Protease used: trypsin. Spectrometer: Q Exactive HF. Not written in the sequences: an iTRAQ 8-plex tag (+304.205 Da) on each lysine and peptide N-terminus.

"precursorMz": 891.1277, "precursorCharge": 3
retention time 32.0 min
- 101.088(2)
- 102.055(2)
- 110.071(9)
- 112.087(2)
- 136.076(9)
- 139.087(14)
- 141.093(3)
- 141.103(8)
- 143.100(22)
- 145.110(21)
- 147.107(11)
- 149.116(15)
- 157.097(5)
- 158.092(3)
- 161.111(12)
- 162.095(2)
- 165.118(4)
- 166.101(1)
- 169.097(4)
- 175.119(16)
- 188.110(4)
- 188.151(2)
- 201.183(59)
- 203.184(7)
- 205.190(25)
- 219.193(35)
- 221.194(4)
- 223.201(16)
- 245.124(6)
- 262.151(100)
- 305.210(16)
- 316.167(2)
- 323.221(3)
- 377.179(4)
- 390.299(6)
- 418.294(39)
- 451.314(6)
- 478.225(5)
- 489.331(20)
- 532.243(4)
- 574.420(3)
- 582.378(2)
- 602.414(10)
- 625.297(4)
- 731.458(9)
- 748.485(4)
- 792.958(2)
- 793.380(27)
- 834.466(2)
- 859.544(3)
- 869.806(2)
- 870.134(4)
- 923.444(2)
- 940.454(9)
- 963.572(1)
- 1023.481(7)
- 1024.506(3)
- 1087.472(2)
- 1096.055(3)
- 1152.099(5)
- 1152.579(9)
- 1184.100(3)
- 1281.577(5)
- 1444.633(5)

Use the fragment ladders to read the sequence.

For the precursor at m/z 891.1277 in charge state 3+, the neutral mass is 2670.361 Da.

Starting from water plus a proton (19.018), the y series reads from the C-terminus:
y1 175.119: +156.101 = R
y2 262.151: +87.032 = S
y3 377.179: +115.028 = D
y4 478.225: +101.046 = T
y5 625.297: +147.072 = F
y7 793.380: +168.083 = perhaps A + P (order unknown)
y8 940.454: +147.074 = F
y9 1087.472: +147.018 = M(+15.99)
The last y ion falls 1583.90 short of MH+, which corresponds to unidentified residues

b series, read from the N-terminus, starting from a proton (1.007):
b1 418.294: +417.287 = L/I with the terminal +304.21
b2 489.331: +71.037 = A
b3 602.414: +113.083 = L/I
b4 731.458: +129.044 = E

Joining the ladders at b 731.458 and y 1087.472: 853.45 = unidentified residues

That gives LALE<853.45>M(+15.99)F<168.083>FTDSR; these steps do not settle the rest. I and L are not distinguished.

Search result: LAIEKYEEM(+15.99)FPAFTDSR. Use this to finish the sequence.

K(+304.21)YEE weighs 853.449, for the gap of 853.45.
PA weighs 168.090, for the gap of 168.083.
Whole peptide: calculated 2670.382 Da, measured 2670.361.

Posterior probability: 90%
Fragment matches: 102.06 -> Imm-E; 112.09 -> Imm-R-NH3; 136.08 -> Imm-Y; 141.10 -> internal PA-CO; 158.09 -> y1-NH3; 169.10 -> internal PA; 175.12 -> y1; 245.12 -> y2-NH3; 262.15 -> y2; 305.21 -> whole tag; 316.17 -> internal FPA; 377.18 -> y3; 390.30 -> a1; 418.29 -> b1; 478.23 -> y4; 489.33 -> b2; 574.42 -> a3; 582.38 -> b5²⁺; 602.41 -> b3; 625.30 -> y5; 731.46 -> b4; 792.96 -> b8²⁺; 793.38 -> y7; 940.45 -> y8; 1023.48 -> y9-CH4SO; 1087.47 -> y9; 1281.58 -> y11-CH4SO; 1444.63 -> y12-CH4SO